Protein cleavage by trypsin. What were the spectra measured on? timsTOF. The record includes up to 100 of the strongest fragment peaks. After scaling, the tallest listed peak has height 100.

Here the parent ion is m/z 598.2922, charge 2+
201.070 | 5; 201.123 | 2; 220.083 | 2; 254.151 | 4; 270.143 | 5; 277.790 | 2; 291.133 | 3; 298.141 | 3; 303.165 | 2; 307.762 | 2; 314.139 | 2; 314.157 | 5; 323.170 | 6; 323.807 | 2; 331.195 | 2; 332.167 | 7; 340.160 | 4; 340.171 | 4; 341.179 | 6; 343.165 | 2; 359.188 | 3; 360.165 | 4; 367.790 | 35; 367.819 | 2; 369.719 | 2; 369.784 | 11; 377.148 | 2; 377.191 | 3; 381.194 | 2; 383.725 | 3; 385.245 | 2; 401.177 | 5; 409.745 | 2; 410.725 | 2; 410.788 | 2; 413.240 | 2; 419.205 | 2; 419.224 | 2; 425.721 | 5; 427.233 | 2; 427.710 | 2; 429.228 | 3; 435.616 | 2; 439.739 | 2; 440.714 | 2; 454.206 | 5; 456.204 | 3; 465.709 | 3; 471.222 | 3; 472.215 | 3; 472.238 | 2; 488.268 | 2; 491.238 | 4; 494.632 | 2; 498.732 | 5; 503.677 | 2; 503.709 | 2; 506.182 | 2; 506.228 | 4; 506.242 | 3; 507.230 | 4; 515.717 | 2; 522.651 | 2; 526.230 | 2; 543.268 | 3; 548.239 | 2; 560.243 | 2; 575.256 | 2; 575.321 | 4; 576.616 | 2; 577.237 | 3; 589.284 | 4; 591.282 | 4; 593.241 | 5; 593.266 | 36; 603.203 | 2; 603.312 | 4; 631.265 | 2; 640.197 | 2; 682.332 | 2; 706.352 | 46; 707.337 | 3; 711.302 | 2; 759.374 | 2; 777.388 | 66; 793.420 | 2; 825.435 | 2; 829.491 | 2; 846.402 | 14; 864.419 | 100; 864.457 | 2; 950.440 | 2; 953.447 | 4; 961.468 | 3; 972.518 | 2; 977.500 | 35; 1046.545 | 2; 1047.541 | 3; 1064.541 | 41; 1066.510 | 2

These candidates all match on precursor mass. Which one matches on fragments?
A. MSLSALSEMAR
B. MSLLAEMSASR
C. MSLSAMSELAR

A
Match counts for b and y ions: 11 for A, 4 for B and 8 for C.

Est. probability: 0.99
Fragment assignments: 377.191: y3 +MAR; 506.242: y4 +E; 593.266: y5 +S; 706.352: y6 +L; 777.388: y7 +A; 864.419: y8 +S; 977.500: y9 +L; 1064.541: y10 +S; 332.167: b3 +MSL; 603.312: b6 +SAL; 950.440: b9 +SEM; 360.165: y3-NH3; 575.256: y5-H2O; 759.374: y7-H2O; 846.402: y8-H2O; 1046.545: y10-H2O; 201.070: b2-H2O; 314.157: b3-H2O; 401.177: b4-H2O; 472.215: b5-H2O; 575.321: a6; 589.284: p-H2O++; 201.123: internal SL; 359.188: internal SLSA; 385.245: internal LSAL; 1047.541: y10-H2O M+1